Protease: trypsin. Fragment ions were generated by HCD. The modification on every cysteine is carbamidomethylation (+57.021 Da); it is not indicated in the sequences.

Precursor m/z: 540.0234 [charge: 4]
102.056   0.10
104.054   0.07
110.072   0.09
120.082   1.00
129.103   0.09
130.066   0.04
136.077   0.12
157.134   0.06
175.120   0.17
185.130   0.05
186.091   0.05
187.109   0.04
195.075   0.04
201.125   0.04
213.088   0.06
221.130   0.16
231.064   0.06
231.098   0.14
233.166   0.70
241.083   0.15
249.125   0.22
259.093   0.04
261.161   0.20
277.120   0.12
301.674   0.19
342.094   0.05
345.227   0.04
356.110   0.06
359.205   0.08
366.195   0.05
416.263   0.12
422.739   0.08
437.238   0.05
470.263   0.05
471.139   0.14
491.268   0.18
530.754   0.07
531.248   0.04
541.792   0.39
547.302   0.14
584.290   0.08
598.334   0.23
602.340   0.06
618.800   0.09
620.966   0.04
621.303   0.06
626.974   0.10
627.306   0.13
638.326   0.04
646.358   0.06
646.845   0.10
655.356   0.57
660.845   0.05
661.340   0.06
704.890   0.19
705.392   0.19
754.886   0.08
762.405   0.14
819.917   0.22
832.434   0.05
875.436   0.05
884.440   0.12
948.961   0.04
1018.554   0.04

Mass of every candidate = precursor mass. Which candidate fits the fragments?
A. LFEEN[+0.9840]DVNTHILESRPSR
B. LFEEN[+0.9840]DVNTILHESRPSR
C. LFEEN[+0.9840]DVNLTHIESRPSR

Option C: LFEEN[+0.9840]DVNLTHIESRPSR.

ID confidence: confident
Peak assignments: 175.120 [y(1)+], 359.205 [y(3)+], 602.340 [y(5)+], 301.674 [y(5)++], 366.195 [y(6)++], 422.739 [y(7)++], 491.268 [y(8)++], 541.792 [y(9)++], 598.334 [y(10)++], 655.356 [y(11)++], 437.238 [y(11)+++], 704.890 [y(12)++], 470.263 [y(12)+++], 762.405 [y(13)++], 819.917 [y(14)++], 884.440 [y(15)++], 948.961 [y(16)++], 261.161 [b(2)+], 646.845 [y(11)-NH3++], 875.436 [y(15)-H2O++], 233.166 [a(2)+], 231.064 [internal N[+0.9840]D], 231.098 [internal EE-CO], 241.083 [internal EE-H2O], 249.125 [internal FE-CO], 259.093 [internal EE], 277.120 [internal FE], 102.056 [imm(E)], 110.072 [imm(H)], 120.082 [imm(F)], 705.392 [y(12)++ iso1]